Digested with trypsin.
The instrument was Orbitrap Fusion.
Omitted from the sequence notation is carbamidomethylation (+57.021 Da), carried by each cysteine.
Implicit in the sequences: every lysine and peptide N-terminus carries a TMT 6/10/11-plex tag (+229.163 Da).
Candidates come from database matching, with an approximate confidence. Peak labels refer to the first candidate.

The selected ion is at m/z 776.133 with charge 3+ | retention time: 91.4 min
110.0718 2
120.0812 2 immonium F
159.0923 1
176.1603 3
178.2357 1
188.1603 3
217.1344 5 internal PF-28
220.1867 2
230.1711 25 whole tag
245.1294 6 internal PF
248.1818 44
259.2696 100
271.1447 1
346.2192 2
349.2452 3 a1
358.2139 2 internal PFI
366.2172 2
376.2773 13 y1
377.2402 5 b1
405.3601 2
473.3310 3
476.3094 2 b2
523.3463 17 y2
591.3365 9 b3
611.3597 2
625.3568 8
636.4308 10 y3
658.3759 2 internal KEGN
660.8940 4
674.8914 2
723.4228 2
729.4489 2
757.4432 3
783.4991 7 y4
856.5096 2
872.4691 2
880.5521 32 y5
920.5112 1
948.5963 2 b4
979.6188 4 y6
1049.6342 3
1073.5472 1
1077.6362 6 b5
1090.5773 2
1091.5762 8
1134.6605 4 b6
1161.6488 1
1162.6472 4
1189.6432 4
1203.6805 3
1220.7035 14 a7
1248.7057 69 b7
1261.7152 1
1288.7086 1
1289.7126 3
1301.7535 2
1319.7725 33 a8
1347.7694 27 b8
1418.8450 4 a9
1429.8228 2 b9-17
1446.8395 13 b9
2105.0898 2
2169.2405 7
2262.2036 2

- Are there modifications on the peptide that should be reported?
  No reportable modification.

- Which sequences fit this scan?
  FVDKEGNVVPFIFK (prob. 99%)

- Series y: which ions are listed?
  y1, y2, y3, y4, y5 and y6.